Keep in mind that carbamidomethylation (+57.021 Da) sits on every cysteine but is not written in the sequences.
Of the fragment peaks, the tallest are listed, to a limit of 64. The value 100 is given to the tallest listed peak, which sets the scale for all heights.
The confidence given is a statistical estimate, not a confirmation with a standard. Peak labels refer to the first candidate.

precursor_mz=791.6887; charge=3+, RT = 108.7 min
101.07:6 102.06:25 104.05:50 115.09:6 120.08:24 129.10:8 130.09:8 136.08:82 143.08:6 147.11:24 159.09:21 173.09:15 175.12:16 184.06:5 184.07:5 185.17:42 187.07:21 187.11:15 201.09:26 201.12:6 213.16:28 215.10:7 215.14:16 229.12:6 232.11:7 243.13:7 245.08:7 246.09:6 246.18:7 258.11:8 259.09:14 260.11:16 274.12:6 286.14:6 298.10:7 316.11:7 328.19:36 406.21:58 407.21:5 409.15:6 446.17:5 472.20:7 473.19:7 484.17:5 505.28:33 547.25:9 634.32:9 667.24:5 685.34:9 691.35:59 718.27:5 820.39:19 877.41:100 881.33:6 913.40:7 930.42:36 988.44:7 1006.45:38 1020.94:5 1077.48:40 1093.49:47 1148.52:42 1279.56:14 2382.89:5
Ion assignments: 102.06 E immonium, 104.05 M immonium, 115.09 AA-CO internal, 129.10 y1-H2O, 130.09 y1-NH3, 136.08 Y immonium, 143.08 AA internal, 147.11 y1, 173.09 AE-CO internal, 185.17 a2, 187.07 EG internal, 187.11 VD-CO internal, 201.09 AE internal, 201.12 VE-CO internal, 213.16 b2, 215.10 VD internal, 229.12 VE internal, 232.11 VC-CO internal, 246.09 MN internal, 246.18 y2, 258.11 AEG internal, 259.09 EE internal, 260.11 VC internal, 274.12 MAA internal, 286.14 GEV internal, 298.10 EGE-H2O internal, 316.11 EGE internal, 328.19 b3, 406.21 y3, 409.15 MNY internal, 446.17 GEVC internal, 473.19 DVEE internal, 505.28 y4, 634.32 y5, 685.34 b6, 691.35 y6, 820.39 y7, 877.41 y8, 913.40 b8-NH3, 930.42 b8, 988.44 y9-H2O, 1006.45 y9, 1077.48 y10, 1093.49 b9, 1148.52 y11, 1279.56 y12
Candidates:
- LVDVEEMNYMAAEGEGEVCVK with an M+1 precursor, probable, 90%
Chemical formula: C99H158N24O37S3 | Share of listed intensity explained: 87% | Cleavages seen: 16 of 20 | Source protein: Long-chain-fatty-acid--CoA ligase 1 (ACSL1, P33121) | Stretches of unproven order: L1-V2, V4-E6, M7-N8

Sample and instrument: This one is from Homo sapiens. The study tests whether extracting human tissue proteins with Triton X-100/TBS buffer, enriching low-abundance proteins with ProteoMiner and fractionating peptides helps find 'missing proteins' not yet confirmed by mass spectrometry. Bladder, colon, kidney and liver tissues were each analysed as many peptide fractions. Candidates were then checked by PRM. The sample: material: kidney tissue; method: LC-MS/MS, Q Exactive HF. The peptides come from proteins digested with trypsin. The peptide ions were fragmented by HCD.